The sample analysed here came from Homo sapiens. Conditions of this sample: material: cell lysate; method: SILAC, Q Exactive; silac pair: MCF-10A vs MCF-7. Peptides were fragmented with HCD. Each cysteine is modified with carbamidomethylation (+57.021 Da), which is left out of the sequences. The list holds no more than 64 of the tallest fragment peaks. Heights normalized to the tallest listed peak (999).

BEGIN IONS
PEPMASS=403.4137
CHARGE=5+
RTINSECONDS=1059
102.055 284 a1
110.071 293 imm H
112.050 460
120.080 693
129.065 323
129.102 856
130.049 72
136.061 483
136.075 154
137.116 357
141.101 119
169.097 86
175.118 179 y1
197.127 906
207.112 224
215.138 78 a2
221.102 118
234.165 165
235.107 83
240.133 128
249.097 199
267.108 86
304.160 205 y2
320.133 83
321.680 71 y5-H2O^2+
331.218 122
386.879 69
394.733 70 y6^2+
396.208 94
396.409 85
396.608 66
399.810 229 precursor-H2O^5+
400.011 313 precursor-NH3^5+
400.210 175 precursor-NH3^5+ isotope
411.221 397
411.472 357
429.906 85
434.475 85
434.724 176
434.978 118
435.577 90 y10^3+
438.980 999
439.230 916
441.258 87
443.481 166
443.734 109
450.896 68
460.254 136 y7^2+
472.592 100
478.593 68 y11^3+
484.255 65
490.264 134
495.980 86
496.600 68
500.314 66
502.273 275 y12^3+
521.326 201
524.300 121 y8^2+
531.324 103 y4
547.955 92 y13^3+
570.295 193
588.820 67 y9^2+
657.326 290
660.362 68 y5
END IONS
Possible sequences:
#1 EIEHAEKEKMKEKVER	near certain, 99%
Elemental formula: C85H145N25O29S
Monoisotopic mass: 2012.0361 Da
Precursor error: -2.0 ppm
Cleavages seen: 12 of 15
Protein match: T-complex protein 1 subunit beta (CCT2, P78371)
Residues: 266-281
Observed mass: 2012.032 Da